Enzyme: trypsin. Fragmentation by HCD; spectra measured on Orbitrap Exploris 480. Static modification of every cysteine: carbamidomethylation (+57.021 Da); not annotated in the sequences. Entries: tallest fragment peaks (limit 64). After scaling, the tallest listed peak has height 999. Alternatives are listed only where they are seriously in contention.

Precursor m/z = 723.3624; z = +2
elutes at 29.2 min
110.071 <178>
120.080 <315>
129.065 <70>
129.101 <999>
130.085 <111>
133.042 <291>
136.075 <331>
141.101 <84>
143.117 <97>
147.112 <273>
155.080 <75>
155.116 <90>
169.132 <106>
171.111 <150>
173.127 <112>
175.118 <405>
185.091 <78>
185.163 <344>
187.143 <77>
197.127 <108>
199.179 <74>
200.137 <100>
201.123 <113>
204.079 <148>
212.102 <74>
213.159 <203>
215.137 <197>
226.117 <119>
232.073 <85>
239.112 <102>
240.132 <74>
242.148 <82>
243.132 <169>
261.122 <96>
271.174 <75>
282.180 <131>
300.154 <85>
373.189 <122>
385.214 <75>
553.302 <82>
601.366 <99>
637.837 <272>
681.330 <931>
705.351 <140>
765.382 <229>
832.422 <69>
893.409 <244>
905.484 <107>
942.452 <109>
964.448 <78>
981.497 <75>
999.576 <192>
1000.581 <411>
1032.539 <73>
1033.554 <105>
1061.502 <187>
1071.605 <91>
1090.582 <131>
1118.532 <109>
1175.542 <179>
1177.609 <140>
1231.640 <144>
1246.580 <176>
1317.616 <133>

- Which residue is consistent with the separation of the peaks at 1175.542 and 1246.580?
  Peak-to-peak difference 71.038; matches alanine (A), residue mass 71.037.

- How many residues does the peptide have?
  Length: 14 residues.

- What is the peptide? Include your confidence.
  KAAGGPAPDPFFDR, 0.99

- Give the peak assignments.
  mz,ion
175.118,y1
681.330,y5
893.409,y7
964.448,y8
1061.502,y9
1118.532,y10
1175.542,y11
1246.580,y12
1317.616,y13
200.137,b2
271.174,b3
385.214,b5
553.302,b7
765.382,b9
212.102,GGP internal
226.117,GPA internal
120.080,imm F

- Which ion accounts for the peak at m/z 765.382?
  Ion: b9. m/z: 765.382. Corresponds to the first 9 residues (KAAGGPAPD), charge 1+.